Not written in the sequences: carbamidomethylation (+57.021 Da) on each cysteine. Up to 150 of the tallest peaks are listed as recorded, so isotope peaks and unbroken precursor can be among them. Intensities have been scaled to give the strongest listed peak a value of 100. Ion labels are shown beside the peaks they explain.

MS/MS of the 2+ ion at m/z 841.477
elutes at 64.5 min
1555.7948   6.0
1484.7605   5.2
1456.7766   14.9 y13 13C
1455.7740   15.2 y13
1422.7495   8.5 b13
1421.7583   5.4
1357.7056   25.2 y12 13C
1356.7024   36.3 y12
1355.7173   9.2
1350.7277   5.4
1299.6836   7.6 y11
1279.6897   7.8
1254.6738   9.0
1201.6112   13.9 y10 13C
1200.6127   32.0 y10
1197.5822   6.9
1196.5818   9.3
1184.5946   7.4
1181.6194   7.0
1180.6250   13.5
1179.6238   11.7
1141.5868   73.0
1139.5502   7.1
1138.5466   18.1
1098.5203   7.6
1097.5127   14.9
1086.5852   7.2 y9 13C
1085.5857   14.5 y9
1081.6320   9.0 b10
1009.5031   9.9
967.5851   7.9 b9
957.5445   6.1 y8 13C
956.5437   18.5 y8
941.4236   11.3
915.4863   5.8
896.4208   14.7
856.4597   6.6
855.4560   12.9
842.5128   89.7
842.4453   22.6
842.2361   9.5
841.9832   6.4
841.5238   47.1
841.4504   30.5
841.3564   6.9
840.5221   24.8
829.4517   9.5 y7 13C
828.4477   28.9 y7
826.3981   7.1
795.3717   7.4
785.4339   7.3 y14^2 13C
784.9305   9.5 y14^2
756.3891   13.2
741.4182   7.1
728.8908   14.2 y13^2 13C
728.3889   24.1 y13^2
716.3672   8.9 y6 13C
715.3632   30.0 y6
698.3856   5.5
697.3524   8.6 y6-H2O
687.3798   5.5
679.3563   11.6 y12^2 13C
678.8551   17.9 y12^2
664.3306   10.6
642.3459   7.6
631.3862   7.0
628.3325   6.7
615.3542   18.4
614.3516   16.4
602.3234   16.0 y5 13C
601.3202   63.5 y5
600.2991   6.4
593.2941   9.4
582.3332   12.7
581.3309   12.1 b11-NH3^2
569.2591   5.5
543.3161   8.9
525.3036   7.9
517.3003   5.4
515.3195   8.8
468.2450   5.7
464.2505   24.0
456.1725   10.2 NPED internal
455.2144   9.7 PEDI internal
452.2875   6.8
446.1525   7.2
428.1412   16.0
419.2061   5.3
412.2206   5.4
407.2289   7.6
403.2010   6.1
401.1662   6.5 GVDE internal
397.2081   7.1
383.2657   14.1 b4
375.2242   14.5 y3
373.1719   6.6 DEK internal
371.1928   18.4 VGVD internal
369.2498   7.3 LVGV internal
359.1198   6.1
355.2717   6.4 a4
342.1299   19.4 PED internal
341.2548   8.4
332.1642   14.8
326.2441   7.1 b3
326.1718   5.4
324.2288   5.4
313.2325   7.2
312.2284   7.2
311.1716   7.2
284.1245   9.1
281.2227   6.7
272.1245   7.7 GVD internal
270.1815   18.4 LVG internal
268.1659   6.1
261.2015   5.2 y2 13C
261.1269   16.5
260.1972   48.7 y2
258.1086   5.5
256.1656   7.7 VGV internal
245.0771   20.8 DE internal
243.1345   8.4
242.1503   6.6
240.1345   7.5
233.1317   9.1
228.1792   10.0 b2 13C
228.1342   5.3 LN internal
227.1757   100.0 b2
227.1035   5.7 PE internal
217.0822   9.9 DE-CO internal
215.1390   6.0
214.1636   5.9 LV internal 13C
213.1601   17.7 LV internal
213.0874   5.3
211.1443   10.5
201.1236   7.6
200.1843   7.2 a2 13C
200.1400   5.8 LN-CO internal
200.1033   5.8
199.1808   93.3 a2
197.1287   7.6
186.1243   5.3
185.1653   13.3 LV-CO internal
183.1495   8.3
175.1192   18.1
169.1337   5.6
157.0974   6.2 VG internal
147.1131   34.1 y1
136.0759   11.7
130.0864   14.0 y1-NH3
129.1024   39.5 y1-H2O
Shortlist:
  LLVGVDEKLNPEDIK - very strong
Modifications: none
Chemical formula: C75H128N18O25
Explained intensity: 51%
Observed mass: 1680.939 Da

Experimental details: Origin (species): Homo sapiens. The sample: clinical group: histologically normal; time: fetal; material: liver; extract: basic reversed-phase peptide fractionation; method: basic reversed-phase fractionation, LTQ Orbitrap Elite; fraction: 16. Digest: trypsin. Note that fragmentation was by HCD.